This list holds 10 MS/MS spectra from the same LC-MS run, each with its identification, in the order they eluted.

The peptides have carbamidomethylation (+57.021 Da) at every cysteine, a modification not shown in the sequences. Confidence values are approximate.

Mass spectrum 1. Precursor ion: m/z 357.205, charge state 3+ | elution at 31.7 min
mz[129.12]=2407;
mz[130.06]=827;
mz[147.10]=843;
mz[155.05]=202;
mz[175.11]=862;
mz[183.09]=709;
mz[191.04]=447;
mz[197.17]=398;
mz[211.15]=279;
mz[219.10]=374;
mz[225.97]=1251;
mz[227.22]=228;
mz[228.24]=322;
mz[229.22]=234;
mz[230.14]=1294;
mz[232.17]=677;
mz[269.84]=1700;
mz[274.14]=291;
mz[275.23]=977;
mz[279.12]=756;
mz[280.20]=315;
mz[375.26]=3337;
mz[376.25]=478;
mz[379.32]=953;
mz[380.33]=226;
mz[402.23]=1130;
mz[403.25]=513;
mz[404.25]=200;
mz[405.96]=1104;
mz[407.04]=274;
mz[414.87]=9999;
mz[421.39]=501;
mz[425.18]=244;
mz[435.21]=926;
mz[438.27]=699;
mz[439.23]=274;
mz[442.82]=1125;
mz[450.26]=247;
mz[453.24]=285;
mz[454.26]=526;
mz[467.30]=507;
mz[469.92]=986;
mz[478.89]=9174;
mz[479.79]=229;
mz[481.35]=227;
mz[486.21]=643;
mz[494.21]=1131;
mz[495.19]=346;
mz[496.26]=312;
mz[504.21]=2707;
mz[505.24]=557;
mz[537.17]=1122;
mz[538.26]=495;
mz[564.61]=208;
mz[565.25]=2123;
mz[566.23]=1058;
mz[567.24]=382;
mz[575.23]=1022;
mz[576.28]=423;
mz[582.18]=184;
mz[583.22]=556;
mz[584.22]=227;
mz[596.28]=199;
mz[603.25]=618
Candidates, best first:
1. IKPQVEAER (0.99)
Peak labels: 175.11 y1, 375.26 y3, 376.25 y3 M+1, 414.87 y7²⁺, 467.30 b4, 469.92 y8-H2O²⁺, 478.89 y8²⁺, 504.21 y4, 505.24 y4 M+1, 603.25 y5

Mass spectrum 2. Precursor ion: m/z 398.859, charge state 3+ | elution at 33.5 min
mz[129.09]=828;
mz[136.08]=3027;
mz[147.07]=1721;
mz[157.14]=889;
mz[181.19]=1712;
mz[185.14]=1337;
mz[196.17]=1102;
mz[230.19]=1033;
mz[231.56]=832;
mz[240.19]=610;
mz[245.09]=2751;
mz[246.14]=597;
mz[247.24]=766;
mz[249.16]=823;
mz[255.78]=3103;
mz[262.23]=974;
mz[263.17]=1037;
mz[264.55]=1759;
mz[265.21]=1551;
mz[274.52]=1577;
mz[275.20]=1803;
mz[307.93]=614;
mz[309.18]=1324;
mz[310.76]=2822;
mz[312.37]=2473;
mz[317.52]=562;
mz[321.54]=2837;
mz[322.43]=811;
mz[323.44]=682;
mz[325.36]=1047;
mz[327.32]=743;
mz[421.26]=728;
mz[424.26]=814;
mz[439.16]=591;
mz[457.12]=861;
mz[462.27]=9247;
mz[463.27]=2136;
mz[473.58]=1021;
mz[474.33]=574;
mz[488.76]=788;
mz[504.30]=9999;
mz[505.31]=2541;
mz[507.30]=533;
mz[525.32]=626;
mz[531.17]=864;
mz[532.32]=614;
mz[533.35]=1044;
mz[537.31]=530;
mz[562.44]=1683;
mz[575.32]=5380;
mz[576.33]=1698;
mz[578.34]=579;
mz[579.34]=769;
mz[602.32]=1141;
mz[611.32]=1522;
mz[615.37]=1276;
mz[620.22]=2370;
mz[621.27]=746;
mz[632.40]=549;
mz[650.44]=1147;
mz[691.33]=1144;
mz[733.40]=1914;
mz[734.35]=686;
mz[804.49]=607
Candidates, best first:
1. AM[+15.9949]HTYLAPM[+15.9949]K (0.99)
Peak labels: 129.09 y1-H2O, 136.08 immonium Y, 147.07 y1, 196.17 y3²⁺, 310.76 b5²⁺, 439.16 b4-H2O, 457.12 b4, 462.27 y4, 463.27 y4 M+1, 488.76 y8²⁺, 562.44 y9²⁺, 575.32 y5, 576.33 y5 M+1, 620.22 b5, 621.27 b5 M+1, 733.40 b6, 734.35 b6 M+1, 804.49 b7

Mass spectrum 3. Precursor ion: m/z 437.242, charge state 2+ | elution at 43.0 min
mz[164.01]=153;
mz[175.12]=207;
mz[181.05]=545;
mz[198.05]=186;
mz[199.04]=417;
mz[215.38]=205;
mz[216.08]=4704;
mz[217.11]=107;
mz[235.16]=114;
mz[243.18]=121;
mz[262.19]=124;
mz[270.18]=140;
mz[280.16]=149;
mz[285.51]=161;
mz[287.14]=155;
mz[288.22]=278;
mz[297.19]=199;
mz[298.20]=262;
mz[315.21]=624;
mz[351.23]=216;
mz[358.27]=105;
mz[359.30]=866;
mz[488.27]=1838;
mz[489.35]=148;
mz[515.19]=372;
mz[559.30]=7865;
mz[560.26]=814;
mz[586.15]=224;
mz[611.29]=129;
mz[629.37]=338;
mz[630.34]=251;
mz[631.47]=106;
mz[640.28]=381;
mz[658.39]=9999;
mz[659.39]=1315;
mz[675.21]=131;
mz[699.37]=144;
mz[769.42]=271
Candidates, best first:
1. SQVAEALR (0.99)
Peak labels: 175.12 y1, 199.04 b2-NH3, 216.08 b2, 288.22 y2, 298.20 b3-NH3, 315.21 b3, 359.30 y3, 488.27 y4, 489.35 y4 M+1, 515.19 b5, 559.30 y5, 560.26 y5 M+1, 586.15 b6, 640.28 y6-H2O, 658.39 y6, 659.39 y6 M+1, 699.37 b7, 769.42 y7-NH3

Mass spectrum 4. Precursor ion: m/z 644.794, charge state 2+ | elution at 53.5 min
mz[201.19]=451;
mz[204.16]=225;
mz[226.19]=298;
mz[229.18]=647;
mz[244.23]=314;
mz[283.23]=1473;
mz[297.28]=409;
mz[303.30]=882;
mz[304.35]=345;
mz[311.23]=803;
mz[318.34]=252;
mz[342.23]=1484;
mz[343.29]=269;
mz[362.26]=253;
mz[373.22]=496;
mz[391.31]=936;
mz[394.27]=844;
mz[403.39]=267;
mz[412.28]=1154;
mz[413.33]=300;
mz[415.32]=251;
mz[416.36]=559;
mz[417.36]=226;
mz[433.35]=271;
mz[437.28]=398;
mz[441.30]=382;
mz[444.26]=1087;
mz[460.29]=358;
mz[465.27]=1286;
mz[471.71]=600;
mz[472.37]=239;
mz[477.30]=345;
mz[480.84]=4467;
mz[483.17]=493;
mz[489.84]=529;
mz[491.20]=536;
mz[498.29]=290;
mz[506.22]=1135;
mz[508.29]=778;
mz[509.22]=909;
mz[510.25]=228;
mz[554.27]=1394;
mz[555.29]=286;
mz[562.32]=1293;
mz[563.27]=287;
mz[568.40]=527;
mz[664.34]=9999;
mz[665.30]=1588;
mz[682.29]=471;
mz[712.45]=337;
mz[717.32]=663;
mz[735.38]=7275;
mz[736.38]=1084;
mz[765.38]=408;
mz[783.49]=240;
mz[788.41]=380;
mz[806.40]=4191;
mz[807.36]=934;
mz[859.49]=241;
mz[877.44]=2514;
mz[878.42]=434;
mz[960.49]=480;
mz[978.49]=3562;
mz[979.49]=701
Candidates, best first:
1. FYTAAAGTDSER (0.99)
Peak labels: 283.23 a2, 311.23 b2, 373.22 y3-H2O, 391.31 y3, 394.27 b3-H2O, 412.28 b3, 413.33 b3 M+1, 465.27 b4-H2O, 480.84 y10-H2O²⁺, 483.17 b4, 489.84 y10²⁺, 506.22 y4, 554.27 b5, 555.29 b5 M+1, 562.32 y11-H2O²⁺, 664.34 y6, 665.30 y6 M+1, 682.29 b7, 717.32 y7-H2O, 735.38 y7, 736.38 y7 M+1, 765.38 b8-H2O, 783.49 b8, 788.41 y8-H2O, 806.40 y8, 807.36 y8 M+1, 859.49 y9-H2O, 877.44 y9, 878.42 y9 M+1, 960.49 y10-H2O, 978.49 y10, 979.49 y10 M+1

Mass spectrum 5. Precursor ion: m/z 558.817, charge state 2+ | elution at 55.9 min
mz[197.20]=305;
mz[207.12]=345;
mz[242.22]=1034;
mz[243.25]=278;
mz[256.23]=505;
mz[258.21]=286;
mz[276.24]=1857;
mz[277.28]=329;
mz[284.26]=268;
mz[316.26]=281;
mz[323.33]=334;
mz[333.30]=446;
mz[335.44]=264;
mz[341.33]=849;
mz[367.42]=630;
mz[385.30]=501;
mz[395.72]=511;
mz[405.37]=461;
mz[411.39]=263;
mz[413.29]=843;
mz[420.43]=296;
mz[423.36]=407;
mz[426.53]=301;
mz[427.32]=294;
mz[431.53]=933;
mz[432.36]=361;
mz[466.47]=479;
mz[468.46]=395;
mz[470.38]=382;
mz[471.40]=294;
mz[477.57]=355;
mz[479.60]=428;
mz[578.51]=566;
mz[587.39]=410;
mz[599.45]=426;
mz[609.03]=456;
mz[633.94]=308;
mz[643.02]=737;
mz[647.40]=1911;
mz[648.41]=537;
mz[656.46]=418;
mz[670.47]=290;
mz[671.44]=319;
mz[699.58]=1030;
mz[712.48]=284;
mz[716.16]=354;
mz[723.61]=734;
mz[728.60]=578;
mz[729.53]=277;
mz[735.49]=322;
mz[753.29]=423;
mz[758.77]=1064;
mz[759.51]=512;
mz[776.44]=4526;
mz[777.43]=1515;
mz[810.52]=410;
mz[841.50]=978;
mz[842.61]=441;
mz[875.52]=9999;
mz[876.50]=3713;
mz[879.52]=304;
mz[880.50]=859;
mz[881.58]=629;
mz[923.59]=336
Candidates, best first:
1. IKVEELETR (0.99)
Peak labels: 242.22 b2, 258.21 y2-H2O, 276.24 y2, 323.33 b3-H2O, 341.33 b3, 405.37 y3, 470.38 b4, 599.45 b5, 647.40 y5, 648.41 y5 M+1, 712.48 b6, 776.44 y6, 777.43 y6 M+1, 841.50 b7, 842.61 b7 M+1, 875.52 y7, 876.50 y7 M+1

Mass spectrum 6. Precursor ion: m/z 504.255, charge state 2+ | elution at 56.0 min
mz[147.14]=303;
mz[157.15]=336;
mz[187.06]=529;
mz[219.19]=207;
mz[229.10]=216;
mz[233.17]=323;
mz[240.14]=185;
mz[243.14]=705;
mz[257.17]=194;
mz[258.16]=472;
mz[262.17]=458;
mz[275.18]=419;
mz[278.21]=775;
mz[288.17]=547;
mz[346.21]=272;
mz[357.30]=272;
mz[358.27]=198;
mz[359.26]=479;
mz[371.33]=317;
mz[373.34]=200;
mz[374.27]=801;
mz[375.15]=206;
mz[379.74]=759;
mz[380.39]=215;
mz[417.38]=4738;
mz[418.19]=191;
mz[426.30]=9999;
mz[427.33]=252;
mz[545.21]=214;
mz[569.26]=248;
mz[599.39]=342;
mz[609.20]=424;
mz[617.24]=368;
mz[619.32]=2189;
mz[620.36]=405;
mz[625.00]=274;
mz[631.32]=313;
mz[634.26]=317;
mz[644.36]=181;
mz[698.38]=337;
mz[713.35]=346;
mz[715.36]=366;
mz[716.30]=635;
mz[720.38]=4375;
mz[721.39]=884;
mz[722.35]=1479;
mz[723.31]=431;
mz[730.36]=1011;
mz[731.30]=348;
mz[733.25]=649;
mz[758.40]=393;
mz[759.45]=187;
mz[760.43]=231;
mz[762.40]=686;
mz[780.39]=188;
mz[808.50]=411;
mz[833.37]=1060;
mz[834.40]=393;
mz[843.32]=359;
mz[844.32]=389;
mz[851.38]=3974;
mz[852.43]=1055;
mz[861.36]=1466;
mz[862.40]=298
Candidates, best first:
1. GVMTNMVQK (0.99)
Peak labels: 147.14 y1, 157.15 b2, 257.17 y2-H2O, 258.16 y2-NH3, 275.18 y2, 288.17 b3, 357.30 y3-NH3, 374.27 y3, 375.15 y3 M+1, 417.38 y7-H2O²⁺, 426.30 y7²⁺, 617.24 b6-NH3, 619.32 y5, 620.36 y5 M+1, 634.26 b6, 715.36 b7-H2O, 716.30 b7-NH3, 720.38 y6, 721.39 y6 M+1, 733.25 b7, 833.37 y7-H2O or a8, 843.32 b8-H2O, 844.32 b8-NH3, 851.38 y7, 852.43 y7 M+1, 861.36 b8, 862.40 b8 M+1

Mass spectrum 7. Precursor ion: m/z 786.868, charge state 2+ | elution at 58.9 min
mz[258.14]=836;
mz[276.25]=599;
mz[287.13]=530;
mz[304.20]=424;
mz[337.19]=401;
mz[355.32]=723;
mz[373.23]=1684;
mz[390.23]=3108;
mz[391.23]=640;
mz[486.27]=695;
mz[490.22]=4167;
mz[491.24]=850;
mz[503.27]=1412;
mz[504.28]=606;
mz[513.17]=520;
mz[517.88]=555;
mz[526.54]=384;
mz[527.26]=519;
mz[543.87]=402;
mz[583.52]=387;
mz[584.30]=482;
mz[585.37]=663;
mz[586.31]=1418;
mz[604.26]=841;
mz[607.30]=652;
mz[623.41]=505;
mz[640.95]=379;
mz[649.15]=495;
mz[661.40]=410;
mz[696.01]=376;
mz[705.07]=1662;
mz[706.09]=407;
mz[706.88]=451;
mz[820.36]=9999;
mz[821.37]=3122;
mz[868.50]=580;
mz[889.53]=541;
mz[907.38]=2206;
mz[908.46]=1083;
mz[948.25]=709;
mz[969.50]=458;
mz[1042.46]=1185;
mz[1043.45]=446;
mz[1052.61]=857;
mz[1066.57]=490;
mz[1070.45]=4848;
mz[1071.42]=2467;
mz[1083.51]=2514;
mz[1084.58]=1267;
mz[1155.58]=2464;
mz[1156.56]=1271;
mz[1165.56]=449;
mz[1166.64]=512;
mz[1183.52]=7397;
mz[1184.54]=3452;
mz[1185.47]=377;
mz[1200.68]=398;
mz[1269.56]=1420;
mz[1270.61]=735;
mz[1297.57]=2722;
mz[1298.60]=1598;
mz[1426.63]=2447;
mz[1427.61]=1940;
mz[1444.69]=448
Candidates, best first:
1. FRADNTDSYINEK (0.99)
Peak labels: 258.14 y2-H2O, 287.13 b2-NH3, 304.20 b2, 373.23 y3-NH3, 390.23 y3, 391.23 y3 M+1, 486.27 y4-NH3, 490.22 b4, 491.24 b4 M+1, 503.27 y4, 504.28 y4 M+1, 586.31 b5-H2O, 604.26 b5, 820.36 b7, 821.37 b7 M+1, 868.50 y7, 907.38 b8, 908.46 b8 M+1, 969.50 y8, 1042.46 a9, 1070.45 b9, 1071.42 b9 M+1, 1083.51 y9, 1084.58 y9 M+1, 1155.58 a10, 1165.56 b10-H2O, 1166.64 b10-NH3, 1183.52 b10, 1184.54 b10 M+1, 1269.56 y11, 1270.61 y11 M+1, 1297.57 b11, 1298.60 b11 M+1, 1426.63 b12, 1427.61 b12 M+1

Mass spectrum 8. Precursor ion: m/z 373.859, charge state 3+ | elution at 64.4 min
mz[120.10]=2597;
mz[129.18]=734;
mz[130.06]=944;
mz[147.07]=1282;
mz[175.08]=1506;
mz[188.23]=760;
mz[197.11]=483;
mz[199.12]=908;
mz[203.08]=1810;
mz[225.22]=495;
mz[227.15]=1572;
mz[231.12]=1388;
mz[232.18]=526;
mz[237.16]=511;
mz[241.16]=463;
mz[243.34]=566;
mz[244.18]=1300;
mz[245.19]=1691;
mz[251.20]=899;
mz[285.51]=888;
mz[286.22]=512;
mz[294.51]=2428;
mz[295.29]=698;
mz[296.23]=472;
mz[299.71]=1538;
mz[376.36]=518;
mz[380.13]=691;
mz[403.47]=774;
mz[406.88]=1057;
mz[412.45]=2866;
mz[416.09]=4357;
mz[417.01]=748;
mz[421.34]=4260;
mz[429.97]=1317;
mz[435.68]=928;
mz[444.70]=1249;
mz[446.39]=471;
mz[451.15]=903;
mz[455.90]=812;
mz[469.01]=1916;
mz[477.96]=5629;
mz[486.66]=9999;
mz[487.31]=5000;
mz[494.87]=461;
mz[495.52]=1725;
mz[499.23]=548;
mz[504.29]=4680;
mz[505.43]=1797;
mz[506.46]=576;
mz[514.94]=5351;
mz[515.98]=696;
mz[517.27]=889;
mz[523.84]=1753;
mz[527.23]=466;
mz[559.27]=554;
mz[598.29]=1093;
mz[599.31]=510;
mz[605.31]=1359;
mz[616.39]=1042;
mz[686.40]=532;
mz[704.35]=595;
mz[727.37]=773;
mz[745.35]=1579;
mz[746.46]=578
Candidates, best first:
1. FMHVTELSR (0.99)
Peak labels: 120.10 immonium F, 175.08 y1, 188.23 y3²⁺, 251.20 a2, 299.71 b5-H2O²⁺, 416.09 b3, 417.01 b3 M+1, 421.34 y7²⁺, 429.97 b7²⁺, 477.96 y8-H2O²⁺, 486.66 y8²⁺, 504.29 y4, 505.43 y4 M+1, 598.29 b5-H2O, 599.31 b5-H2O M+1, 605.31 y5, 616.39 b5, 686.40 y6-H2O, 704.35 y6, 745.35 b6, 746.46 b6 M+1

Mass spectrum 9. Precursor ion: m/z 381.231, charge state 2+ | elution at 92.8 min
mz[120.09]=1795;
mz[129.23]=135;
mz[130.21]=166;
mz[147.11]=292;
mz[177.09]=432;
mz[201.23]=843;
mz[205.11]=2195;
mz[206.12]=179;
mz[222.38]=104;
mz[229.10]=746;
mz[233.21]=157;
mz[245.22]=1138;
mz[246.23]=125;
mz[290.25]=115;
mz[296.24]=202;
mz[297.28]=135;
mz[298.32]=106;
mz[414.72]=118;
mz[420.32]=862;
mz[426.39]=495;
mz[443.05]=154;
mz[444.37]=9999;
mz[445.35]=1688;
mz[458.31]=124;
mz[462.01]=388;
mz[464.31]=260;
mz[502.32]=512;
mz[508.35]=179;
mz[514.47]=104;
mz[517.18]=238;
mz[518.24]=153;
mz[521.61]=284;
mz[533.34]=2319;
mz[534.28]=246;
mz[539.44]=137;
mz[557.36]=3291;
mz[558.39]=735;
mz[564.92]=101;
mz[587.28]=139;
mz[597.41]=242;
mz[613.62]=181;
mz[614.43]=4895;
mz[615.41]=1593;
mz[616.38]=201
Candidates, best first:
1. FGLPSIK (0.98)
Peak labels: 147.11 y1, 177.09 a2, 205.11 b2, 426.39 y4-H2O, 444.37 y4, 445.35 y4 M+1, 502.32 b5, 557.36 y5, 558.39 y5 M+1, 614.43 y6, 615.41 b6, 616.38 b6 M+1

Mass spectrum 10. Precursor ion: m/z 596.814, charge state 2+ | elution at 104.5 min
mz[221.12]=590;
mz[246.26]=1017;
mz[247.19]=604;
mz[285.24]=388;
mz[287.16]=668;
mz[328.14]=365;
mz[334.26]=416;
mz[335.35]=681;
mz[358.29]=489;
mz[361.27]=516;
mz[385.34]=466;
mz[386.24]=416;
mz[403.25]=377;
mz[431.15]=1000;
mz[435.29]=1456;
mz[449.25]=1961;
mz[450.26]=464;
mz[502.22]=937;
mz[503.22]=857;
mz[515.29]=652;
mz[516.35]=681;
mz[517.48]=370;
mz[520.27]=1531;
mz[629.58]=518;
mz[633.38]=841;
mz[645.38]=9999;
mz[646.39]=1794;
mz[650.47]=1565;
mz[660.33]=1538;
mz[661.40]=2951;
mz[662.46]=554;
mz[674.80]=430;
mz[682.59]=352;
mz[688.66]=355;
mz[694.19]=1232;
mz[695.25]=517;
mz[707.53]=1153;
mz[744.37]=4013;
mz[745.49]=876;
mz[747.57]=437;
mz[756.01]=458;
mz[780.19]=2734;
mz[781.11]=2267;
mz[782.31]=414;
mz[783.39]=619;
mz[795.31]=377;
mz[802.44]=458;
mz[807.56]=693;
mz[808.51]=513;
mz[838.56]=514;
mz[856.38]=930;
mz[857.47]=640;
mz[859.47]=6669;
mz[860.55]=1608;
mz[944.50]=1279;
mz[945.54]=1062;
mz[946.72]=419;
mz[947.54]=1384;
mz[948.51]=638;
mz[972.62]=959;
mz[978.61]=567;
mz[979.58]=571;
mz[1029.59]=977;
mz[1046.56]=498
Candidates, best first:
1. YGIDVLGNDVK (0.99)
Peak labels: 221.12 b2, 246.26 y2, 334.26 b3, 361.27 y3, 431.15 b4-H2O, 449.25 b4, 450.26 b4 M+1, 520.27 a5, 633.38 a6, 645.38 y6, 646.39 y6 M+1, 661.40 b6, 662.46 b6 M+1, 744.37 y7, 745.49 y7 M+1, 859.47 y8, 860.55 y8 M+1, 947.54 b9, 948.51 b9 M+1, 972.62 y9, 1029.59 y10, 1046.56 b10

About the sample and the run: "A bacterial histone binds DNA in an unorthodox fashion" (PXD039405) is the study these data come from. The sample: organism: Bdellovibrio bacteriovorus; material: cells; extract: sucrose gradient top fraction (soluble cytosolic proteins); method: LTQ Orbitrap Velos, CID, 120 min stepped gradient. The sample was digested using trypsin. The peptide ions were fragmented by CID. Fragment tolerance: 0.5 m/z.